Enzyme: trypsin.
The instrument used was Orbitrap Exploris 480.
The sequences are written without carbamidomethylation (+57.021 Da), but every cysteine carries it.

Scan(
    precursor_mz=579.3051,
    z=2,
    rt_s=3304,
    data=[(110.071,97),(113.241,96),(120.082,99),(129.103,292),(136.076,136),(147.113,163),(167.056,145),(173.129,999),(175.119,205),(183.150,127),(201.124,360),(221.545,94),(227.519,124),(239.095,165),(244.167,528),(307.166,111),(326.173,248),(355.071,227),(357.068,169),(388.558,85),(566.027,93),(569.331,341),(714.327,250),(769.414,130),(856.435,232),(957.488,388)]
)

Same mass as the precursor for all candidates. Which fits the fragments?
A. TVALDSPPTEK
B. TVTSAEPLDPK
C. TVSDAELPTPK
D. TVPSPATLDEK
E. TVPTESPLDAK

Answer: B
b and y ions with a match: 3 for A, 7 for B, 4 for C, 3 for D and 3 for E.

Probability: 0.99
Fragment assignments:
| m/z | ion |
|---|---|
| 147.113 | y(1) |
| 244.167 | y(2) |
| 569.331 | y(5) |
| 769.414 | y(7) |
| 856.435 | y(8) |
| 957.488 | y(9) |
| 201.124 | b(2) |
| 129.103 | y(1)-H2O |
| 173.129 | a(2) |
| 326.173 | int. PLD |